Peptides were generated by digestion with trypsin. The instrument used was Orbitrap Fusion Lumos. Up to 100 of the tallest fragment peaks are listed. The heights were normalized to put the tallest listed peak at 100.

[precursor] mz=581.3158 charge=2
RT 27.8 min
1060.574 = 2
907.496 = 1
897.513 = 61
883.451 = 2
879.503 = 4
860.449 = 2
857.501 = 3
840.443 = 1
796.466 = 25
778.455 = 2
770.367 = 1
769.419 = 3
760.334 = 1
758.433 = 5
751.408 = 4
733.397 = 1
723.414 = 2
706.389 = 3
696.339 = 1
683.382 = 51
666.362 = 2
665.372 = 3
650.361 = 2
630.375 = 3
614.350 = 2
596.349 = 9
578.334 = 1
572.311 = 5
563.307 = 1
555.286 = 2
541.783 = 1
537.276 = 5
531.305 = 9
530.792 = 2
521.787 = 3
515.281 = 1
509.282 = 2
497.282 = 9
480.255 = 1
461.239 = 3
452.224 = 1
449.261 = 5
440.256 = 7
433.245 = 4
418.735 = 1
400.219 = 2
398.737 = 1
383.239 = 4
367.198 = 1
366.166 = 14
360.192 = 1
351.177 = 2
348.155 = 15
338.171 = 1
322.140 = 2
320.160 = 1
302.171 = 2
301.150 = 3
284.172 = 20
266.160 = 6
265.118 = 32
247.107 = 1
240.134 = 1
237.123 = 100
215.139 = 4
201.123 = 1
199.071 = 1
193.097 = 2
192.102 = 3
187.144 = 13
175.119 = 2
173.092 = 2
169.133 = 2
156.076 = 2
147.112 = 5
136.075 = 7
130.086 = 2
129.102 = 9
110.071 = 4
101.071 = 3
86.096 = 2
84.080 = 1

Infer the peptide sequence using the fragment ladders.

Since the precursor at m/z 581.3158 has charge 2+, its neutral mass is 1160.617 Da.

y series, read from the C-terminus, starting from water plus a proton (19.018):
y1 147.112: +128.094 = K
y2 284.172: +137.060 = H
y3 383.239: +99.067 = V
y4 497.282: +114.043 = N
y5 596.349: +99.067 = V
y6 683.382: +87.033 = S
y7 796.466: +113.084 = L/I
y8 897.513: +101.047 = T
y9 1060.574: +163.061 = Y
Last y -> MH+ (whole peptide): 101.05 = T

Reading the b ions from the N-terminus, with a proton (1.007) as the start:
b2 265.118: +264.111 = possibly T + Y
b3 366.166: +101.048 = T

The assignment is TYTISVNVHK, and calculation gives its mass as 1160.619 Da. The masses do not tell L from I, so that choice is not read from the ladders.

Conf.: very high, 99%
Matched peaks:
* 84.080 = imm K-17
* 86.096 = imm L/I
* 110.071 = imm H
* 129.102 = y_1-18
* 130.086 = y_1-17
* 136.075 = imm Y
* 147.112 = y_1
* 187.144 = TI-28 internal
* 201.123 = IS internal
* 215.139 = TI internal
* 237.123 = a_2
* 247.107 = b_2-18
* 265.118 = b_2
* 266.160 = y_2-18
* 284.172 = y_2
* 301.150 = SVN internal
* 302.171 = TIS internal
* 338.171 = a_3
* 348.155 = b_3-18
* 351.177 = NVH internal
* 366.166 = b_3
* 383.239 = y_3
* 398.737 = y_7^2+
* 400.219 = SVNV internal
* 440.256 = y_8-18^2+
* 449.261 = y_8^2+
* 461.239 = b_4-18
* 480.255 = y_4-17
* 497.282 = y_4
* 521.787 = y_9-18^2+
* 530.792 = y_9^2+
* 572.311 = precursor-18^2+
* 596.349 = y_5
* 665.372 = y_6-18
* 666.362 = y_6-17
* 683.382 = y_6
* 778.455 = y_7-18
* 796.466 = y_7
* 860.449 = b_8-18
* 879.503 = y_8-18
* 897.513 = y_8
* 1060.574 = y_9
Probable second peptide in the scan: AEKPADGTLVQVPMKR (3+, m/z 580.65): y_1 175.119, y_4 531.305, y_5 630.375, y_6 758.433, b_8 770.367, y_7 857.501, b_9 883.451